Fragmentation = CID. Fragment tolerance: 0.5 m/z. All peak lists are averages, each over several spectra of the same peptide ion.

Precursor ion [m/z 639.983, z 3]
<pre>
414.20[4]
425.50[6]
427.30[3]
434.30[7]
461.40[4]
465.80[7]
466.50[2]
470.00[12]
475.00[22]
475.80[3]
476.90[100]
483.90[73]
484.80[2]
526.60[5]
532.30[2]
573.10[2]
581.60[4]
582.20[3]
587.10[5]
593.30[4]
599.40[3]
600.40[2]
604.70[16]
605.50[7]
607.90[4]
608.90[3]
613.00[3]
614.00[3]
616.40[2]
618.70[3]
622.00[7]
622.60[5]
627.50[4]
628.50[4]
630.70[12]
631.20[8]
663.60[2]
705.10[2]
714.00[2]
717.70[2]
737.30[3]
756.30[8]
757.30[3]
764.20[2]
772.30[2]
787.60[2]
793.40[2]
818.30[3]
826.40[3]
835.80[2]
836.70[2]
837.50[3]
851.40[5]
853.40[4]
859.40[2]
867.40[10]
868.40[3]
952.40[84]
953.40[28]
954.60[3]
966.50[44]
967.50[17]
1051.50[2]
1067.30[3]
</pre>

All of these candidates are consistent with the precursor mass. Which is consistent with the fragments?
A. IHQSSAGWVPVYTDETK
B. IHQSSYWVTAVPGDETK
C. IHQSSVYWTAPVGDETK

Answer A: IHQSSAGWVPVYTDETK. Matched b and y fragment ions: 16 for A, 4 for B and 4 for C.

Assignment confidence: 99%
Annotation: 476.90 is y8^2; 483.90 is b9^2; 593.30 is y5; 756.30 is y6; 757.30 is y6 isotope; 867.40 is b8; 868.40 is b8 isotope; 952.40 is y8; 953.40 is y8 isotope; 966.50 is b9; 967.50 is b9 isotope; 1051.50 is y9